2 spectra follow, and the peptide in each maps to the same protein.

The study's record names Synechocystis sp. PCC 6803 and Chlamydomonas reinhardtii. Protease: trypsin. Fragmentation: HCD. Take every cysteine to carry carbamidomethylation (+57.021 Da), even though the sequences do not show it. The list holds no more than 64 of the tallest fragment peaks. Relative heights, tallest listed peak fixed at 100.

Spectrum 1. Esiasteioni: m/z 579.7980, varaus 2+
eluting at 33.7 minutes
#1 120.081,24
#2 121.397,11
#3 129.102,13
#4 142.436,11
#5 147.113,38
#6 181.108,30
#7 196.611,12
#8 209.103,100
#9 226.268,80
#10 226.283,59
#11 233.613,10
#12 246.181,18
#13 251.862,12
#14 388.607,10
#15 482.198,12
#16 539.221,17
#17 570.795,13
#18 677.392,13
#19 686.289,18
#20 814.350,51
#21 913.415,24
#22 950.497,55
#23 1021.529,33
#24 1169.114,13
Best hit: HASAN[Deamidated]GFQVVK (very strong, 98%)
Peak assignments:
209.103	b2
950.497	y9
814.350	b8
147.113	y1
1021.529	y10
181.108	a2
120.081	imm(F)
913.415	b9
246.181	y2
686.289	b7
539.221	b6
129.102	y1-H2O
677.392	y6
570.795	precursor-H2O 2+
482.198	b5

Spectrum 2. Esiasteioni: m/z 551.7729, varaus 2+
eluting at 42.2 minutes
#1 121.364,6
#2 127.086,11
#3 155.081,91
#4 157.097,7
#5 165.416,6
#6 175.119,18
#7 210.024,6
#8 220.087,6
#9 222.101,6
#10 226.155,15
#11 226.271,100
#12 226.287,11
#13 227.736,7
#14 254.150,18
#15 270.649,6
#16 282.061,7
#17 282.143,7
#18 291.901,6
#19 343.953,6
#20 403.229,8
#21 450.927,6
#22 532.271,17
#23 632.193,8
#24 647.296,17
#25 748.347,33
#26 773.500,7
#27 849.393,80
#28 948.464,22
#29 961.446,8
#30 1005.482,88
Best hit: PGVTTDELDR (very strong, 99%)
Peak assignments:
155.081	b2
1005.482	y9
849.393	y7
748.347	y6
948.464	y8
254.150	b3
175.119	y1
532.271	y4
647.296	y5
226.155	a3
127.086	a2
403.229	y3
157.097	GV internal

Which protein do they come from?
Methionine aminopeptidase (CHLRE_06g279750v5, A8J1Z0, Chlamydomonas reinhardtii).

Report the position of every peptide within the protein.
PGVTTDELDR (154-163), HASANGFQVVK (274-284).

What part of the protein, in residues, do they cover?
They account for 21 of the protein's 383 residues (5%).